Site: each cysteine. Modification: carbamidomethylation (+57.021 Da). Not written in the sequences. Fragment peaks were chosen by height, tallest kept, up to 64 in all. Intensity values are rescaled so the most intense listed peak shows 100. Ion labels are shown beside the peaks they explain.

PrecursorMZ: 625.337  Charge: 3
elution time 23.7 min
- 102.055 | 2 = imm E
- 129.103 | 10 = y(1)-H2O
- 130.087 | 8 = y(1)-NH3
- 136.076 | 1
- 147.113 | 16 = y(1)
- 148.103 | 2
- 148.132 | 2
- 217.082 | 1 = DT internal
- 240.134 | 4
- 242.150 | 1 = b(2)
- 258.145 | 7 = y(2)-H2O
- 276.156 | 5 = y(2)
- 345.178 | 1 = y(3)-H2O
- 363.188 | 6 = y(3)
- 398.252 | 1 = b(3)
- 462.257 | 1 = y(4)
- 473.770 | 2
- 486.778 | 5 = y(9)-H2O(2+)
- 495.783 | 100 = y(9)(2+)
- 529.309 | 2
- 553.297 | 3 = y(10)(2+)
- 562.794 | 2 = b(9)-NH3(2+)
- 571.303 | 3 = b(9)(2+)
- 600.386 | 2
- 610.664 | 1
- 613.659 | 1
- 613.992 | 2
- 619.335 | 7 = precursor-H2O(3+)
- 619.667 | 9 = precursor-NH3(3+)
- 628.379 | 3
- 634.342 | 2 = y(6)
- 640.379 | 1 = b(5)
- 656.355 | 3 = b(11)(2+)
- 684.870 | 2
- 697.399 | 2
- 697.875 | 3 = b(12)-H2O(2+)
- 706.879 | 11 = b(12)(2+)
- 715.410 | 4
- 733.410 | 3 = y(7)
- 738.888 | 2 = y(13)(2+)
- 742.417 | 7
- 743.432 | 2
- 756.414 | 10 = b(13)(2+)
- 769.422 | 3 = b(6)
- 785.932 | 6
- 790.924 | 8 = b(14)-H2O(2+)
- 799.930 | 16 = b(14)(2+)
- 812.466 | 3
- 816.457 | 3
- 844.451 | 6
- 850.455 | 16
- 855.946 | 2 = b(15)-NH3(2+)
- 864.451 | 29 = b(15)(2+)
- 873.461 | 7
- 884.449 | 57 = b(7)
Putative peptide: LQRELEDTRVATVSEK, 99%
Mods: none
Organism: Homo sapiens
Observed mass: 1872.989 Da
Stretches of unproven order: L1-Q2, E4-L5, T8-R9

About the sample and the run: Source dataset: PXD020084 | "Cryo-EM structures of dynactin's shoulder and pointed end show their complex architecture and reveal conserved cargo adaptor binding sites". The sample was obtained from Homo sapiens. Experimental condition: run type: fraction series; material: purified dynactin complex from brain; treatment: BS3 crosslinking; dose: 1.5 mM BS3; time: 2 hours crosslinking at 4 °C; extract: strong cation exchange crosslink enrichment; fraction: SCX fractions 20-21. enzyme=trypsin. Mass spectrometer used: Orbitrap Fusion Lumos.